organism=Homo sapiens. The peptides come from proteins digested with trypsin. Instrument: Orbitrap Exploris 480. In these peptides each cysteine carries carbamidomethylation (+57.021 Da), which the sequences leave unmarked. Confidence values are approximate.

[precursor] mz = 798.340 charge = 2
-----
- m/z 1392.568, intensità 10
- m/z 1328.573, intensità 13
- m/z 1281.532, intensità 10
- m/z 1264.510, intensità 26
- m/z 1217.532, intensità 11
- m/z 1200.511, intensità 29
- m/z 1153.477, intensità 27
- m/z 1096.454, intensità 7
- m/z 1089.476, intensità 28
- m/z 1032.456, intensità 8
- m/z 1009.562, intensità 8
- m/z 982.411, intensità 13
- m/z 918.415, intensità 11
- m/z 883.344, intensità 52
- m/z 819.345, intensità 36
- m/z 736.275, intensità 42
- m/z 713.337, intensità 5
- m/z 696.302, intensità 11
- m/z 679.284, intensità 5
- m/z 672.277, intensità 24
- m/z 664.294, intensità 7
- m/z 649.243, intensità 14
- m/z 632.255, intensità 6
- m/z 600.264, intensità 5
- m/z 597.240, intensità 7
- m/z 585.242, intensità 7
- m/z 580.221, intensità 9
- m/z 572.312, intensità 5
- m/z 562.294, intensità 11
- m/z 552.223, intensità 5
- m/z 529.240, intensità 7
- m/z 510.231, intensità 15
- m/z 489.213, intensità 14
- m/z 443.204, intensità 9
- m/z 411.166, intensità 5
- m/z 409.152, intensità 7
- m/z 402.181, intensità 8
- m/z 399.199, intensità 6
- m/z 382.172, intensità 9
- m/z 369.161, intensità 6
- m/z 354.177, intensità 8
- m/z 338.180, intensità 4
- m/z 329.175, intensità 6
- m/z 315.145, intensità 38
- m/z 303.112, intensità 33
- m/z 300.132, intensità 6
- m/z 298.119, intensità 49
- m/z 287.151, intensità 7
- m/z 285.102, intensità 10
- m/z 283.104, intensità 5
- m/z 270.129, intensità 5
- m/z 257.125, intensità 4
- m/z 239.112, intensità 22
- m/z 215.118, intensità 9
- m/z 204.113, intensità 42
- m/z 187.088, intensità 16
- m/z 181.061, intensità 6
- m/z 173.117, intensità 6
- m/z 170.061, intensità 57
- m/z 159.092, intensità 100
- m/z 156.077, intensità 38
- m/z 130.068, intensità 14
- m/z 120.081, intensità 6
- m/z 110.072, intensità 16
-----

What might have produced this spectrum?
WQQGNVFSCSVM(+15.99)H (very high, 99%)

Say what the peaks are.
110.072 [imm(H)], 120.081 [imm(F)], 156.077 [y1], 159.092 [imm(W)], 239.112 [y2-CH4SO], 257.125 [internal QQ], 285.102 [y2-H2O], 287.151 [a2], 298.119 [b2-NH3], 300.132 [internal QGN], 303.112 [y2], 315.145 [b2], 338.180 [y3-CH4SO], 399.199 [internal QGNV], 402.181 [y3], 443.204 [b3], 489.213 [y4], 585.242 [y5-CH4SO], 597.240 [b5-NH3], 649.243 [y5], 672.277 [y6-CH4SO], 713.337 [b6], 736.275 [y6], 819.345 [y7-CH4SO], 883.344 [y7], 918.415 [y8-CH4SO], 982.411 [y8], 1032.456 [y9-CH4SO], 1089.476 [y10-CH4SO], 1096.454 [y9], 1153.477 [y10], 1217.532 [y11-CH4SO], 1264.510 [y11-NH3], 1281.532 [y11], 1392.568 [y12-NH3]

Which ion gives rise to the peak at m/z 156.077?
The m/z 156.077 peak is y1, meaning the last residue (H), charge 1+.

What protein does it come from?
Immunoglobulin gamma-1 heavy chain (P0DOX5), residues 419 to 431 (not unique: other genes encoding it, 2).

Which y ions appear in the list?
y1, y2, y3, y4, y5, y6, y7, y8, y9, y10 and y11.